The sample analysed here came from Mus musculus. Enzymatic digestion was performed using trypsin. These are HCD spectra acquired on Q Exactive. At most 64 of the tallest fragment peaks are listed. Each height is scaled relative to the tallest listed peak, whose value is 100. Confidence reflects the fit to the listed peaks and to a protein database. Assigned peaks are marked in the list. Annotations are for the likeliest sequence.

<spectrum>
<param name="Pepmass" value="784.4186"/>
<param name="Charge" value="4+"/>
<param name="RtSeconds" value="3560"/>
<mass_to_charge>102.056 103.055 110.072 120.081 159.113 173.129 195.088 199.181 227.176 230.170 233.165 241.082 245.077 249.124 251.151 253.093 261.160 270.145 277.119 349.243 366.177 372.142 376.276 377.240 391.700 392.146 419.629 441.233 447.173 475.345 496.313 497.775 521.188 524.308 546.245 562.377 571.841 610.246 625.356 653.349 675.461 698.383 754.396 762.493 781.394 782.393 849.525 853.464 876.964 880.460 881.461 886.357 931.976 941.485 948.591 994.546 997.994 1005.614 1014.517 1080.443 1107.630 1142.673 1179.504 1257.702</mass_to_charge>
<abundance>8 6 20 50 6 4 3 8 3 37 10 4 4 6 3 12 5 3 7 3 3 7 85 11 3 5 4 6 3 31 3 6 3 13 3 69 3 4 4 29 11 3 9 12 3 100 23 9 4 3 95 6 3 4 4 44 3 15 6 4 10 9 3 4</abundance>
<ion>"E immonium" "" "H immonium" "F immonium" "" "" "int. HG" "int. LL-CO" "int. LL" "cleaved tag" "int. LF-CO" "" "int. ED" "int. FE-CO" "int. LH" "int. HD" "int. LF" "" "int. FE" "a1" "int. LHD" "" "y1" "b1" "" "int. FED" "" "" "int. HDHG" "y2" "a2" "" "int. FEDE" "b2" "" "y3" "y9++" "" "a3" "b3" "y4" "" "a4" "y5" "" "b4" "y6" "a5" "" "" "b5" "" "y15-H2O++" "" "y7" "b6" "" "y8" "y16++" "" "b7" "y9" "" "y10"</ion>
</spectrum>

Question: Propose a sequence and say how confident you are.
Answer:
1) [TMT6plex]-FFEEVLLFEDELHDHGVSSLSVK[TMT6plex] (secure, 99%)